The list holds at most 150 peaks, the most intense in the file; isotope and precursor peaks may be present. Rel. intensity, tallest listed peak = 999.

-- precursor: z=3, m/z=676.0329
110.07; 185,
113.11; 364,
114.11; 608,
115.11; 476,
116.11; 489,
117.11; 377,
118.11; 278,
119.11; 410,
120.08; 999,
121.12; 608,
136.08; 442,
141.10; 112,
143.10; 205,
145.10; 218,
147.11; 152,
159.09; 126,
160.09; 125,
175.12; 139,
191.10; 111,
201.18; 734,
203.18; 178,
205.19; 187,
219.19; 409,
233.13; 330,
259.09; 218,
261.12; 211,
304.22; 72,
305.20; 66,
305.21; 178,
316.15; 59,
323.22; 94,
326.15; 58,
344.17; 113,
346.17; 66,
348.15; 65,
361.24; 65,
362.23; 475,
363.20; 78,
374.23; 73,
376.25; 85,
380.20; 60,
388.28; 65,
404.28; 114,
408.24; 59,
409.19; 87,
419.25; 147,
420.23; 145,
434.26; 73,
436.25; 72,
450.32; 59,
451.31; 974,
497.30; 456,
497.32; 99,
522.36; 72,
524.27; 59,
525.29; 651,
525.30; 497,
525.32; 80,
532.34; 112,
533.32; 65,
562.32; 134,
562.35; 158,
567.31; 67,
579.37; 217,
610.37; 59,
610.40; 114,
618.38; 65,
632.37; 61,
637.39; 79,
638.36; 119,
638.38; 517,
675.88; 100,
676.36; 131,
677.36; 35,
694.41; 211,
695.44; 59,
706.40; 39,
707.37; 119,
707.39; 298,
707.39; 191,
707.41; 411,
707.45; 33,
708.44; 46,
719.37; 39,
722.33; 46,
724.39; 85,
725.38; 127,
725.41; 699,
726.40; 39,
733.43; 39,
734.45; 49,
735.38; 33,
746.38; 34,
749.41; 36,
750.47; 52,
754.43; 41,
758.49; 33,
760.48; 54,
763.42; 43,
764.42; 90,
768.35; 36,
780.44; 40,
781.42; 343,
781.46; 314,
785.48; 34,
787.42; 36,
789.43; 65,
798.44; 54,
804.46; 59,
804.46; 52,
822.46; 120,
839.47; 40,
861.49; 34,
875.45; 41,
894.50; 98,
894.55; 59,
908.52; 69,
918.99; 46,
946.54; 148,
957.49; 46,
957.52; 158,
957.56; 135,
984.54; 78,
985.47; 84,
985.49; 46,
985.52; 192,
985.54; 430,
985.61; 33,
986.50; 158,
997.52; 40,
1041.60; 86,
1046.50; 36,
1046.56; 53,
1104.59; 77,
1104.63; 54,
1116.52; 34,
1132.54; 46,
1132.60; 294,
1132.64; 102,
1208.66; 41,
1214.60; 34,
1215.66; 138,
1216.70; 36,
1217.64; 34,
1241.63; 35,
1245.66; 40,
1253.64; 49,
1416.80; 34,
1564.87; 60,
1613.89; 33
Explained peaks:
451.31 y1 +K(itraq8)
579.37 y2 +Q
694.41 y3 +D
781.42 y4 +S
894.50 y5 +I
1041.60 y6 +F
362.23 b1 +(itraq8)-G
525.30 b2 +Y
638.38 b3 +I
725.41 b4 +S
822.46 b5 +P
985.52 b6 +Y
1132.60 b7 +F
1245.66 b8 +I
562.35 y2-NH3
763.42 y4-H2O
764.42 y4-NH3
707.41 b4-H2O
804.46 b5-H2O
497.30 a2
610.40 a3
957.52 a6
1104.59 a7
348.15 internal SPY
136.08 Imm-Y
113.11 tag reporter
114.11 tag reporter
115.11 tag reporter
116.11 tag reporter
117.11 tag reporter
118.11 tag reporter
119.11 tag reporter
121.12 tag reporter
Candidates, best first:
1. (itraq8)-GYISPYFISDQK(itraq8) (0.99)
Modifications: an iTRAQ 8-plex tag on the N-terminus and an iTRAQ 8-plex tag on K12
Molecular formula: C81[13C]14H144N20[15N]2O26
Calculated monoisotopic mass: 2025.1033 Da
Intensity explained: 45%
Bonds covered: 11 of 11
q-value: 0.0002
Source protein: Chaperonin CPN60-like 2 (Ahy_B09g095227, A0A444XD96)
Taxon: Arachis hypogaea
Observed mass: 2025.077 Da
Stretches of unproven order: none

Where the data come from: The sample is from Arachis hypogaea. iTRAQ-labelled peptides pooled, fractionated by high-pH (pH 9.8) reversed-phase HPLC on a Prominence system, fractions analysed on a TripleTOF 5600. Recorded for this sample: run type: fraction series; material: shell; extract: high-pH reversed-phase peptide fraction; itraq channels: mixed treatment conditions. Enzyme used for proteolysis: trypsin. Acquisition instrument: TripleTOF 5600.